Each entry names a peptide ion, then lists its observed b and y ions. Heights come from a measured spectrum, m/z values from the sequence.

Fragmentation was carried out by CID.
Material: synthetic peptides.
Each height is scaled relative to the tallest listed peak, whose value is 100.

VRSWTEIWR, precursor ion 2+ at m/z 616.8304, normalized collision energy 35
    175.119=3 [y1]
    256.177=13 [b2]
    265.148=2 [b4^2]
    302.166=5 [y4^2]
    343.209=9 [b3]
    352.690=2 [y5^2]
    361.198=14 [y2]
    380.193=2 [b6^2]
    436.735=2 [b7^2]
    445.730=5 [y6^2]
    474.282=71 [y3]
    489.246=4 [y7^2]
    529.288=9 [b4]
    529.775=16 [b8^2]
    567.296=14 [y8^2]
    603.325=19 [y4]
    630.336=7 [b5]
    704.373=28 [y5]
    759.378=84 [b6]
    872.462=51 [b7]
    890.452=31 [y6]
    977.484=100 [y7]
    1058.542=41 [b8]

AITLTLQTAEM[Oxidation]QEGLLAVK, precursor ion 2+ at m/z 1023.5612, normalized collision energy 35
    317.218=67 [y3]
    399.260=10 [b4]
    430.302=67 [y4]
    500.308=20 [b5]
    502.776=7 [y9^2]
    543.386=20 [y5]
    567.297=7 [y10^2]
    600.408=73 [y6]
    602.816=7 [y11^2]
    613.392=30 [b6]
    653.340=10 [y12^2]
    717.369=13 [y13^2]
    729.451=43 [y7]
    741.451=33 [b7]
    773.911=10 [y14^2]
    824.435=37 [y15^2]
    842.498=40 [b8]
    857.509=60 [y8]
    880.977=20 [y16^2]
    913.535=57 [b9]
    931.501=23 [y17^2]
    988.043=23 [y18^2]
    1004.544=73 [y9]
    1042.578=20 [b10]
    1133.587=100 [y10]
    1189.613=50 [b11]
    1204.624=83 [y11]
    1305.672=87 [y12]
    1317.672=20 [b12]
    1433.730=47 [y13]
    1446.714=27 [b13]
    1503.736=10 [b14]
    1546.815=17 [y14]
    1616.820=37 [b15]
    1647.862=13 [y15]
    1729.904=30 [b16]
    1800.941=7 [b17]

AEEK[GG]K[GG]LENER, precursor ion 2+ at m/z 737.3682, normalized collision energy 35
    304.162=18 [y2]
    330.130=3 [b3]
    418.204=62 [y3]
    528.770=7 [b7^2]
    547.247=100 [y4]
    572.267=83 [b4]
    572.807=44 [y7^2]
    637.328=70 [y8^2]
    660.331=85 [y5]
    701.850=10 [y9^2]
    814.405=49 [b5]
    902.469=80 [y6]
    927.489=45 [b6]
    1056.532=49 [b7]
    1144.607=5 [y7]
    1170.575=9 [b8]
    1273.650=6 [y8]
    1299.618=18 [b9]

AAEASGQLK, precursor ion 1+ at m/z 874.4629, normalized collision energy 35
    260.197=2 [y2]
    272.124=7 [b3]
    343.161=11 [b4]
    388.255=5 [y3]
    430.193=7 [b5]
    445.277=32 [y4]
    487.215=8 [b6]
    532.309=51 [y5]
    603.346=100 [y6]
    615.273=54 [b7]
    728.357=85 [b8]
    732.389=45 [y7]
    803.426=10 [y8]